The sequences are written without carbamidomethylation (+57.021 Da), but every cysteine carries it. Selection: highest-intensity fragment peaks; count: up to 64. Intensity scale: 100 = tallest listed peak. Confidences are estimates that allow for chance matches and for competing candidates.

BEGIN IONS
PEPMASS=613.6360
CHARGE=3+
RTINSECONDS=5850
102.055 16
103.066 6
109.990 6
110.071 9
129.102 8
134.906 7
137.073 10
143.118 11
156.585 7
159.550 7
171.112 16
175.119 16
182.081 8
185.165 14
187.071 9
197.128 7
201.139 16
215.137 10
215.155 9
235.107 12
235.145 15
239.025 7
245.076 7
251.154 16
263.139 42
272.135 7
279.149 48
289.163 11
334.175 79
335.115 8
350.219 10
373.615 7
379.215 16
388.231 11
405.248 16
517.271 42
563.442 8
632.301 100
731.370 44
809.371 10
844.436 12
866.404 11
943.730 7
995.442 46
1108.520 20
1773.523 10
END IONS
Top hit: VLHENDTGELVDEVNR
Estimated confidence: confident, 99%
Chemical formula: C76H123N23O30
Calculated mass: 1837.8806 Da
Bond coverage: 10 of 15
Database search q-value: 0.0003
Taxon: Physcomitrium patens
Observed mass: 1837.886 Da
Order not fixed by the main ion series: V1-H3, E4-T7
Assigned peaks: 102.055 [imm E]; 110.071 [imm H]; 175.119 [y1]; 185.165 [a2]; 187.071 [int GE]; 245.076 [int DE]; 272.135 [y2-NH3]; 289.163 [y2]; 350.219 [b3]; 388.231 [y3]; 517.271 [y4]; 632.301 [y5]; 731.370 [y6]; 809.371 [b7]; 866.404 [b8]; 995.442 [b9]; 1108.520 [b10]

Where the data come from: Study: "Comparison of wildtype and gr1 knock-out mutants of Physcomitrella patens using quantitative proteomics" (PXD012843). Species sampled: Physcomitrium patens. The sample: material: protonema; treatment: high light; time: 1 h; mixed genotypes: wild type background (plastid roGFP2 sensor line) and gr1 knockout. Proteins were subjected to digestion with trypsin. Measured on Q Exactive (HCD).